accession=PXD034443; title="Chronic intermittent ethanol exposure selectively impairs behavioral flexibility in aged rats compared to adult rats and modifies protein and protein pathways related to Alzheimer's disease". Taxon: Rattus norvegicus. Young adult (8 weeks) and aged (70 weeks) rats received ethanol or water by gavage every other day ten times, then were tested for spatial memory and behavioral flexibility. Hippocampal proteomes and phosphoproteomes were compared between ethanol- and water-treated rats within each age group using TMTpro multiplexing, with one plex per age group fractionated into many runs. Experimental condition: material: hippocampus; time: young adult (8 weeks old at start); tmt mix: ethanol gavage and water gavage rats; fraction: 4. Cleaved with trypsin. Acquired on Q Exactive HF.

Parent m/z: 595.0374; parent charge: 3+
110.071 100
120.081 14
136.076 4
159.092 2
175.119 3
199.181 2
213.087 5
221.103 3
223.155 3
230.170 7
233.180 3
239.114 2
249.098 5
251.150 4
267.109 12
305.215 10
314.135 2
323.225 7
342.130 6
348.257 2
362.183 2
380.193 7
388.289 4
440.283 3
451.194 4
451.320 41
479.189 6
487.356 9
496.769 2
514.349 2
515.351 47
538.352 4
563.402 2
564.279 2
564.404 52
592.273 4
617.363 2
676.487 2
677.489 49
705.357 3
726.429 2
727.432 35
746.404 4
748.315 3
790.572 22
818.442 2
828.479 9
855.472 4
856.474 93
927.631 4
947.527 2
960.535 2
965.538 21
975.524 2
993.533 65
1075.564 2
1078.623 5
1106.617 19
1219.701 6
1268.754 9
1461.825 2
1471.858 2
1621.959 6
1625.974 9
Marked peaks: imm. H (110.07) | b5 (856.47) | b6 (993.53) | y2 (564.40) | y3 (677.49) | b2 (515.35) | y1 (451.32) | b4 (727.43) | y4 (790.57) | a6 (965.54) | b7 (1106.62) | int EH (267.11) | tag ion (305.22) | a5 (828.48) | a2 (487.36) | y8 (1268.75) | int EHL (380.19) | int PDE (342.13) | b8 (1219.70) | int PDEH (479.19) | int EH-H2O (249.10) | a7 (1078.62) | int PD (213.09) | y5 (927.63) | int HL (251.15) | int PDEHL (592.27) | int HL-CO (223.16) | int PDEHLI (705.36) | b6-H2O (975.52) | int EH-CO (239.11) | int EHL-H2O (362.18)
ID: [TMTpro]-PIPDEHLILK[TMTpro]
Confidence: 99%
Mods: a TMTpro tag on the N-terminus and a TMTpro tag on K10
Explained intensity: 85%
Cleavages seen: 7 of 9
Precursor neutral mass: 1782.090 Da